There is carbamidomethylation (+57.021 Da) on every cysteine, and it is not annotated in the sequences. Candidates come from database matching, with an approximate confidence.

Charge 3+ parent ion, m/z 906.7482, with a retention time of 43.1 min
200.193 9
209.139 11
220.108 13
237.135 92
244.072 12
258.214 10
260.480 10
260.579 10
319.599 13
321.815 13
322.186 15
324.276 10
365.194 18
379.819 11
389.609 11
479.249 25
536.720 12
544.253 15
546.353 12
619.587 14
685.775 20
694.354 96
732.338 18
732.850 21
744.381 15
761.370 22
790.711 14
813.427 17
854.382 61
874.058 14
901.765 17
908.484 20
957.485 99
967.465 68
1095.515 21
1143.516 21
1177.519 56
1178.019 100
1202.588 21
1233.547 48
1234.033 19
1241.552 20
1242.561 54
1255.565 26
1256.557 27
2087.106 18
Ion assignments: y6 = 694.354, y7 = 854.382, y8 = 967.465, y9 = 1095.515, y10 = 1255.565, y19 2+ = 1177.519, y20 2+ = 1241.552, b2 = 237.135, b3 = 365.194, b9 2+ = 544.253, b12 2+ = 732.338, a2 = 209.139, y19 2+ 13C = 1178.019, y10 13C = 1256.557
Best candidate: VHQHQDRGETFQCQLCPFTSSR 90%
Molecular formula: C113H172N38O37S2
Calculated monoisotopic mass: 2717.2187 Da
From protein: Zinc finger protein 827 (ZNF827, Q17R98)
Location: 423-444
Observed mass: 2717.223 Da
Residues the ladder does not order: V1-H2, H4-E9, T10-Q12, P17-R22

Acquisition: The sample originates from Homo sapiens. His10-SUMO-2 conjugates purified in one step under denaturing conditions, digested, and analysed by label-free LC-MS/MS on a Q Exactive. The protein sample was treated with trypsin for digestion. Precursors were fragmented using HCD.